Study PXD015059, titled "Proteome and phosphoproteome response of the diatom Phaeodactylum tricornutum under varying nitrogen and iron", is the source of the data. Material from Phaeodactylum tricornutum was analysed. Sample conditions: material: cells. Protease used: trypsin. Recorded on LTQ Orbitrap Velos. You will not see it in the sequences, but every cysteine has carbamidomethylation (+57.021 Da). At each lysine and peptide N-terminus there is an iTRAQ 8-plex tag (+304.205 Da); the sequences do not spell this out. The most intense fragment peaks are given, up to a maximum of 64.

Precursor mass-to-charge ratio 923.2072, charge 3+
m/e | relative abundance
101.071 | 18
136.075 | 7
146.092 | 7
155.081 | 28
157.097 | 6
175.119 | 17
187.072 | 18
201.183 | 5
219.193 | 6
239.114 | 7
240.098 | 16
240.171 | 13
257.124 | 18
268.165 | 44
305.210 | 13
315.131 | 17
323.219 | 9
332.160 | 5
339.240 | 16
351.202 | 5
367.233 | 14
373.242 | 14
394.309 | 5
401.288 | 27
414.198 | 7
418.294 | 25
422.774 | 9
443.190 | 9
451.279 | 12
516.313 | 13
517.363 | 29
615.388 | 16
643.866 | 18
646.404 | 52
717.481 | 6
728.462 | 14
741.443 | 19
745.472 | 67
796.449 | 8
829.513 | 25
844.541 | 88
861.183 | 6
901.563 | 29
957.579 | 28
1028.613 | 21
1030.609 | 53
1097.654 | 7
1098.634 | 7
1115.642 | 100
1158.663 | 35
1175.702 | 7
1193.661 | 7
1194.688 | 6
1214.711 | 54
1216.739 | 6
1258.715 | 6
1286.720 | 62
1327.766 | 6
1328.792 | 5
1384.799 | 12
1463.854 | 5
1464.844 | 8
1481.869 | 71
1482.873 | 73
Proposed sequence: IVEVVGEQQPGLVSAQTIVDLLR (90%)
PTMs: only the fixed ones
Calculated monoisotopic mass: 2766.5798 Da
Error: +7.2 ppm
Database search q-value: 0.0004
Precursor neutral mass: 2766.600 Da
Order taken from the database: G11-L12
Peak labels:
ion	m/z
imm. Q	101.071
internal PG	155.081
internal VG	157.097
y1	175.119
internal GE	187.072
internal QQ	257.124
internal PGL	268.165
intact tag	305.210
internal GEQ	315.131
internal PGLV	367.233
y3	401.288
internal VGEQ	414.198
b1	418.294
internal GEQQ	443.190
y4	516.313
b2	517.363
y5	615.388
b3	646.404
a4	717.481
y6	728.462
y14²⁺	741.443
b4	745.472
y15-H2O²⁺	796.449
y7	829.513
b5	844.541
b6	901.563
y8	957.579
y9	1028.613
b7	1030.609
y10	1115.642
b8	1158.663
y11	1214.711
b9	1286.720
y13	1384.799
y14-H2O	1463.854
y14-NH3	1464.844
y14	1481.869
y14 iso1	1482.873